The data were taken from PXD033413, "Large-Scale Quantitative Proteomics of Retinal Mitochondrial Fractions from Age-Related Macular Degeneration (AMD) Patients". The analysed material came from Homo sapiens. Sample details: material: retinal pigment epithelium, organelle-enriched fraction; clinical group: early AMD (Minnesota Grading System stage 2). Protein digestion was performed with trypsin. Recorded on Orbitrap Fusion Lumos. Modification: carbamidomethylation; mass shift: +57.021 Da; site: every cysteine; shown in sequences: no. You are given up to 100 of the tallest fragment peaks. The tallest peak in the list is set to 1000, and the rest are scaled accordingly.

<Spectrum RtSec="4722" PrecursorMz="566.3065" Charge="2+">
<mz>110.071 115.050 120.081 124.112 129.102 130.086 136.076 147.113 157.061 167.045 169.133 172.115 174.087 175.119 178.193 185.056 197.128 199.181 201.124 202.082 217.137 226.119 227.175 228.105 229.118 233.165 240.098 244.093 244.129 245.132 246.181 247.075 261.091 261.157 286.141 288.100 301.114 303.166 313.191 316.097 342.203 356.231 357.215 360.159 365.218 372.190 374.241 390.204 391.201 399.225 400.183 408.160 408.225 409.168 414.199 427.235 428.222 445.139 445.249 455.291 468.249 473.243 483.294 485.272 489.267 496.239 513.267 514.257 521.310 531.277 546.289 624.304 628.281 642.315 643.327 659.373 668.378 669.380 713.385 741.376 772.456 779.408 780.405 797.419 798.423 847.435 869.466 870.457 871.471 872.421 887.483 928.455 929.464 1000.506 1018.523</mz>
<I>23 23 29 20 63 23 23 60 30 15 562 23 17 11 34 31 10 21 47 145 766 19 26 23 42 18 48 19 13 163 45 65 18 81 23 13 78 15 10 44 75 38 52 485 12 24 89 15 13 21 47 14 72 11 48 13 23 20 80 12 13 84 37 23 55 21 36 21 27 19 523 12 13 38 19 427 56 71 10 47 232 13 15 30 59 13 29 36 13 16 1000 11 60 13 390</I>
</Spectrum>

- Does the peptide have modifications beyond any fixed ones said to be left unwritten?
  Negative.

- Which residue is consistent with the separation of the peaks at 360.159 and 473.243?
  Gap 113.084: leucine or isoleucine (L/I), residue mass 113.084.

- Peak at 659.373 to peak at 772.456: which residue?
  Observed 113.083, residue mass 113.084, matched to leucine or isoleucine (L/I).

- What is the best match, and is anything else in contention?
  IMDLLGDQVK
Match confidence: 99%

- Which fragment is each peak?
  147.11 y1; 246.18 y2; 374.24 y3; 489.27 y4; 546.29 y5; 659.37 y6; 772.46 y7; 887.48 y8; 1018.52 y9; 245.13 b2; 360.16 b3; 473.24 b4; 129.10 y1-H2O; 130.09 y1-NH3; 356.23 y3-H2O; 357.22 y3-NH3; 869.47 y8-H2O; 870.46 y8-NH3; 1000.51 y9-H2O; 217.14 a2; 445.25 a4; 199.18 int(LL-CO); 201.12 int(DL-CO); 227.18 int(LL); 229.12 int(DL); 244.09 int(DQ); 247.08 int(MD); 286.14 int(LGD); 301.11 int(GDQ); 342.20 int(DLL); 399.23 int(DLLG); 400.18 int(GDQV); 414.20 int(LGDQ)
Looks chimeric with: SNMEFLFNK (2+), giving 202.08 b2; 261.16 y2; 408.23 y3; 521.31 y4; 668.38 y5; 797.42 y6; 928.46 y7